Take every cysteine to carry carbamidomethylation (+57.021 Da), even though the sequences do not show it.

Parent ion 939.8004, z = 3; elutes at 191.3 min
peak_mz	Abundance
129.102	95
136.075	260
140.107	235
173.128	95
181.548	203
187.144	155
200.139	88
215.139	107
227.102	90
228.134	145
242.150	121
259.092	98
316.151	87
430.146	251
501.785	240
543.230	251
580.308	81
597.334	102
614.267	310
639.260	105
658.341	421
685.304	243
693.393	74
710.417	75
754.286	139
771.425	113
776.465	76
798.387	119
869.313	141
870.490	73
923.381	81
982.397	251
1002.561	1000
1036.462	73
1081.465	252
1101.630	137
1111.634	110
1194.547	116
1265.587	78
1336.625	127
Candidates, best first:
1. SLDAQSVYVATDSESYVPELQQLFK	60%
Observed mass: 2816.379 Da
Annotation:
129.102 → y1-H2O
136.075 → immonium Y
173.128 → a2
316.151 → b3
501.785 → y8²⁺
776.465 → y6
1002.561 → y8
1101.630 → y9

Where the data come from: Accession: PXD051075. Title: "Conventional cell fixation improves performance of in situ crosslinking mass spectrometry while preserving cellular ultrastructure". The study covers Escherichia coli and Homo sapiens. The study tests whether pre-fixing cells with 4% formaldehyde, optionally followed by Triton X-100 permeabilization, preserves cell structure and improves in situ protein labeling and crosslinking for crosslinking mass spectrometry. These runs are monovalent NHS-ester labeling experiments in A549 lung carcinoma cells, comparing live cells with formaldehyde-fixed and fixed plus permeabilized cells, to measure the percent of the proteome labeled. Sample details: strain: A549; material: cells; treatment: no fixation; dose: 1 mM labeling reagent; time: 30 min labeling; medium: Ham's F-12K with 10% FBS. Proteolysis: trypsin. Spectra were recorded on Orbitrap Eclipse using HCD fragmentation.